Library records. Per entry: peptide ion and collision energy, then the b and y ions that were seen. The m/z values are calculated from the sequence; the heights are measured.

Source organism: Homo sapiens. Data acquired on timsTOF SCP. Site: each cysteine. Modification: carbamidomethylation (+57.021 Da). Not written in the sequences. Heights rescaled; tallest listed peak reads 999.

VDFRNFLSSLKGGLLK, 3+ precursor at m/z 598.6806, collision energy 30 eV
308.213 721 y6++
408.271 999 y8++
487.324 793 y5
518.272 330 b4
615.419 216 y6
632.315 278 b5
682.870 649 b12++
711.380 525 b13++
728.503 340 y7
779.383 453 b6
815.535 587 y8
824.464 474 b15++
892.468 525 b7
902.567 412 y9

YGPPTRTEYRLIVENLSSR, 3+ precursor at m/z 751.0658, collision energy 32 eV
221.092 536 b2
576.310 184 y5
593.849 464 y10++
672.346 735 b6
675.380 999 y11++
705.353 559 y6
790.426 416 y13++
804.421 352 y7
838.444 616 b14++
902.437 512 b8

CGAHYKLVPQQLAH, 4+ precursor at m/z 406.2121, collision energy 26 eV
227.114 999 y2
289.096 635 b3
340.198 599 y3
415.703 823 b7++
426.155 611 b4
468.257 435 y4
577.792 118 b10++
589.219 764 b5
596.315 529 y5
693.368 576 y6
717.314 353 b6
830.398 681 b7

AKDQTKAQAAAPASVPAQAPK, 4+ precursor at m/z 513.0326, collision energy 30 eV
244.166 637 y2
306.179 637 y6++
315.203 571 y3
443.225 582 b4
443.261 933 y4
483.274 527 y10++
507.272 999 b10++
514.298 637 y5
542.791 560 b11++
544.273 373 b5
591.317 922 b12++
611.351 900 y6
1013.537 845 b10
1084.575 198 b11

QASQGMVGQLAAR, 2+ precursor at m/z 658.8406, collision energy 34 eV
246.156 170 y2
287.135 98 b3
317.193 181 y3
415.194 185 b4
430.277 163 y4
472.215 174 b5
558.336 141 y5
615.357 999 y6
714.426 546 y7
759.345 101 b8
845.466 224 y8
887.404 83 b9
902.488 348 y9
1030.546 275 y10
1117.578 112 y11

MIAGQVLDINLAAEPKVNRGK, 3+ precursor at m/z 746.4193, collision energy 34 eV
245.132 939 b2
373.190 831 b4
399.751 759 y7++
474.278 445 y4
499.791 132 y9++
501.249 217 b5
573.347 819 y5
600.317 481 b6
648.873 602 y12++
701.442 301 y6
705.415 770 y13++
762.928 626 y14++
798.494 602 y7
819.470 530 y15++
869.005 999 y16++
927.537 217 y8
933.034 674 y17++
939.511 229 b18++
961.545 470 y18++
997.063 987 y19++
998.574 518 y9
1053.605 578 y20++
1069.611 241 y10

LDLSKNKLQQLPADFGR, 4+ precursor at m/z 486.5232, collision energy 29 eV
331.666 839 y6++
379.209 773 y3
494.236 999 y4
565.273 598 y5
662.326 328 y6
799.467 445 b7

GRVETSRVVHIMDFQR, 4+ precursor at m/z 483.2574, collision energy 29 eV
283.140 583 y4++
303.178 621 y2
313.198 189 b3
393.714 949 b7++
442.241 305 b4
443.249 644 b8++
450.246 827 y3
492.783 999 b9++
543.289 261 b5
561.312 772 b10++
565.273 843 y4
617.854 311 b11++
630.321 372 b6
696.313 810 y5
740.888 266 b13++
786.422 222 b7
809.397 105 y6
809.412 216 y13++
946.456 155 y7
984.559 411 b9

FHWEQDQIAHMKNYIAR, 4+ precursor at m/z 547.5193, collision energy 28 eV
246.156 264 y2
285.135 772 b2
359.240 999 y3
364.661 276 b5++
422.175 370 b6++
448.245 313 y7++
471.214 394 b3
516.774 268 y8++
522.303 528 y4
552.293 666 y9++
600.257 463 b4
608.835 621 y10++
636.346 589 y5
672.864 203 y11++
728.315 191 b5
730.377 300 y12++
764.441 81 y6
794.407 280 y13++
833.383 244 b13++
843.342 187 b6
858.928 276 y14++
895.482 410 y7
971.401 179 b7
971.457 150 b15++
1103.578 203 y9